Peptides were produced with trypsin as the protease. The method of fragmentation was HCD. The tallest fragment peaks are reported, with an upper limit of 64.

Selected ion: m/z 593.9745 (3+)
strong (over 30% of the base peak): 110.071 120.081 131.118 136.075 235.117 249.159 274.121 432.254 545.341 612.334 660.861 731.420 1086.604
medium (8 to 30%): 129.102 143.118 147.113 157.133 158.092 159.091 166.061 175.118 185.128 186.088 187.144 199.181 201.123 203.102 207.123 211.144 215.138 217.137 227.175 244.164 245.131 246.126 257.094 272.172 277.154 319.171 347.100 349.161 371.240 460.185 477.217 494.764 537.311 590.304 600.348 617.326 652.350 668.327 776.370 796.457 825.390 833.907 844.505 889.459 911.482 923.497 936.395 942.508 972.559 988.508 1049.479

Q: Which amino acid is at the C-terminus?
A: R, that is, arginine.

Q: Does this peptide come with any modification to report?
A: Yes. Modification list: carbamidomethylation on C2.

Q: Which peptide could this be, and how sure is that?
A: {"LC[Carbamidomethyl]ADPHNQIWIISGR": "very likely"}

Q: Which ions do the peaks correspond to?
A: [(110.07, "Imm-H"), (158.09, "y1-NH3"), (159.09, "Imm-W"), (175.12, "y1"), (199.18, "internal-II-CO"), (201.12, "internal-IS"), (207.12, "internal-PH-CO"), (227.18, "internal-II"), (235.12, "internal-PH"), (246.13, "a2"), (274.12, "b2"), (319.17, "y3"), (347.10, "internal-C[Carbamidomethyl]AD"), (349.16, "internal-PHN"), (432.25, "y4"), (460.19, "b4"), (477.22, "internal-PHNQ"), (545.34, "y5"), (590.30, "internal-PHNQI"), (612.33, "y10(2+)"), (652.35, "y11-NH3(2+)"), (660.86, "y11(2+)"), (731.42, "y6"), (825.39, "y14-NH3(2+)"), (833.91, "y14(2+)"), (844.51, "y7"), (936.40, "b8"), (972.56, "y8"), (1049.48, "b9"), (1086.60, "y9")]